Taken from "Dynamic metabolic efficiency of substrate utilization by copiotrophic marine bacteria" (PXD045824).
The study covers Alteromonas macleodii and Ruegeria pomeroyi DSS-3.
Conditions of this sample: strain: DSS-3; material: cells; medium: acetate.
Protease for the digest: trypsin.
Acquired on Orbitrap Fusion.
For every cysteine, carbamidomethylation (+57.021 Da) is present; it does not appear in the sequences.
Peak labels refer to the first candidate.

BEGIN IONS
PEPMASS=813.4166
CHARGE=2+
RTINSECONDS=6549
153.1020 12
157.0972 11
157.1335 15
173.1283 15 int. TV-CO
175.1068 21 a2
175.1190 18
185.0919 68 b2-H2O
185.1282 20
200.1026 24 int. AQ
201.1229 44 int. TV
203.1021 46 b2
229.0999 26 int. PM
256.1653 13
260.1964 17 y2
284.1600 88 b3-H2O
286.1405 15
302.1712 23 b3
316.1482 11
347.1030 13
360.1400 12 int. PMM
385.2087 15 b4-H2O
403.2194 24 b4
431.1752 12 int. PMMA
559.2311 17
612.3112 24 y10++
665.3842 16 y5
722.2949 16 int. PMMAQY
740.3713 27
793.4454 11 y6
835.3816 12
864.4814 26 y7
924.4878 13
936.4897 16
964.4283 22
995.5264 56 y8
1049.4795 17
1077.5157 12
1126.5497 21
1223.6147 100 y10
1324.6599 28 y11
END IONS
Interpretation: TTVTPMMAQYLEIK - almost certain
Mods: none
Formula: C72H120N16O22S2
Calculated mass: 1624.8205 Da
Precursor error: -1.1 ppm
Explained intensity: 71%
Cleavages seen: 8 of 13
Species: Ruegeria pomeroyi
Precursor neutral mass: 1624.819 Da
Residues the ladder does not order: P5-M6, Y10-E12, I13-K14